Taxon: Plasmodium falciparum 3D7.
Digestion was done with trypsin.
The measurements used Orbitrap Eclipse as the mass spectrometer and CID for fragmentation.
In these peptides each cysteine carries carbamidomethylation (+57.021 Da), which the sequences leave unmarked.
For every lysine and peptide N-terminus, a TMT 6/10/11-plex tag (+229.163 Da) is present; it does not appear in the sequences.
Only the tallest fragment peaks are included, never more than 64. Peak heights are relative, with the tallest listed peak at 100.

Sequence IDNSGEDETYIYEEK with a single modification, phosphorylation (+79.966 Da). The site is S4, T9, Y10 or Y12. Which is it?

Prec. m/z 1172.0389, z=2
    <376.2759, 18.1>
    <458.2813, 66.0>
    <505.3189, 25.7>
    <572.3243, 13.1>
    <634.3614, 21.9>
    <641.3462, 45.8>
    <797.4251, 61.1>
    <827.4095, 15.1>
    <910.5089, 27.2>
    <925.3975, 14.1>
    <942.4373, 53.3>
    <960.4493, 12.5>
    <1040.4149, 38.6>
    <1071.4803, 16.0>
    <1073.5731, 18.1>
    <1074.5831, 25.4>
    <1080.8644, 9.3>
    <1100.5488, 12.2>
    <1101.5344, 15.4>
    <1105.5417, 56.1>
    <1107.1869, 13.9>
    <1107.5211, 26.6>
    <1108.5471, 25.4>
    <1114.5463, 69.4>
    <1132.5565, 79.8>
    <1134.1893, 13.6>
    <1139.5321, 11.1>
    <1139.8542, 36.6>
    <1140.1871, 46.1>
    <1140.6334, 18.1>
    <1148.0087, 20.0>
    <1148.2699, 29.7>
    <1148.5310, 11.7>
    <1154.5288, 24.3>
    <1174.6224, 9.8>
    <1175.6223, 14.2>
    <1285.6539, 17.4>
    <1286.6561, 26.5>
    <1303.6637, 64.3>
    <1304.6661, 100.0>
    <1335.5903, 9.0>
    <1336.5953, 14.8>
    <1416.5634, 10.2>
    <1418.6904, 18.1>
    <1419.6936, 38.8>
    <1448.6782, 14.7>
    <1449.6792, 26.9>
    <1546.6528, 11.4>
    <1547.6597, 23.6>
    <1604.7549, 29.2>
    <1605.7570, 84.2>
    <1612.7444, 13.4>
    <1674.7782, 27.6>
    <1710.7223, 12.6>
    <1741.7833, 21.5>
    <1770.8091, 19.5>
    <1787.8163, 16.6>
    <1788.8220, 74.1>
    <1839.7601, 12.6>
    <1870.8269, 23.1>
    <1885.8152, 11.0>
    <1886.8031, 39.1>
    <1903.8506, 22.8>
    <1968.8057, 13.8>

S4 is the modified position, so the peptide reads IDNS(ph)GEDETYIYEEK. Looking at b7+ at 1040.4149, y8+ at 1303.6637 and y11+ at 1604.7549, the match is with S4, not with T9. The modification must be on S4, not on Y10, to fit b7+ at 1040.4149, y8+ at 1303.6637 and y11+ at 1604.7549. The site that agrees with y4+ at 797.4251, b7+ at 1040.4149 and y8+ at 1303.6637 is S4 and not Y12.

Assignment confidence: high
Fragment assignments: y1+ (376.2759); y2+ (505.3189); y3+ (634.3614); y4+ (797.4251); y5+ (910.5089); y6+ (1073.5731); y7+ (1174.6224); y8+ (1303.6637); y9+ (1418.6904); y11+ (1604.7549); b2+ (458.2813); b3+ (572.3243); b7+ (1040.4149); b11+ (1546.6528); y8-H2O+ (1285.6539); y13-H3PO4+ (1787.8163); b4-H3PO4+ (641.3462); b6-H3PO4+ (827.4095); b7-H3PO4+ (942.4373); b8-H3PO4+ (1071.4803); b10-H3PO4+ (1335.5903); b11-H3PO4+ (1448.6782); y7+ isotope (1175.6223); y8-H2O+ isotope (1286.6561); y8+ isotope (1304.6661)